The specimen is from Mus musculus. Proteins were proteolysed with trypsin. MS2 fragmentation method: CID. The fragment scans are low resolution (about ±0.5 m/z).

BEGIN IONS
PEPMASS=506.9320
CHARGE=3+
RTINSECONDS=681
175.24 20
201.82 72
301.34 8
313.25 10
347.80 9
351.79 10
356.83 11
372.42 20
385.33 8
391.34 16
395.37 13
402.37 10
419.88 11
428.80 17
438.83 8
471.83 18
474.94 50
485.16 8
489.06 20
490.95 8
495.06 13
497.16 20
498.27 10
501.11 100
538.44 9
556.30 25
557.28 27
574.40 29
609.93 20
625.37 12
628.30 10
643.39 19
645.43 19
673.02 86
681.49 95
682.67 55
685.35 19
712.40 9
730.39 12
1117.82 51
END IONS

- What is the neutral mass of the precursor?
  Neutral mass = 3 × (m/z − 1.00728) = 1517.774 Da.

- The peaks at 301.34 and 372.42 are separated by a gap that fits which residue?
  The gap amounts to 71.08; the matching residue is alanine (A) at residue mass 71.04.

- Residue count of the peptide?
  It has 14 residues.

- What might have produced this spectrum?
  [+229.1629]-AAPSSSSGAGDARR (confident)

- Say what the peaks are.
  501.11 p-H2O+++
673.02 b13++
201.82 y3++
1117.82 b11
574.40 y5
557.28 y5-NH3
556.30 b4 or y5-H2O
609.93 y13++
372.42 b2
175.24 y1
643.39 b5
645.43 y6
428.80 b8-H2O++
395.37 y8++
625.37 b5-H2O
730.39 b6
351.79 y7++
402.37 y3
628.30 y6-NH3
313.25 y2-H2O
538.44 b4-H2O
712.40 b6-H2O
438.83 y9++
301.34 b1
385.33 y3-NH3

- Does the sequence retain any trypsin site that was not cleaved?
  Missed cleavage count: 1; located after R13.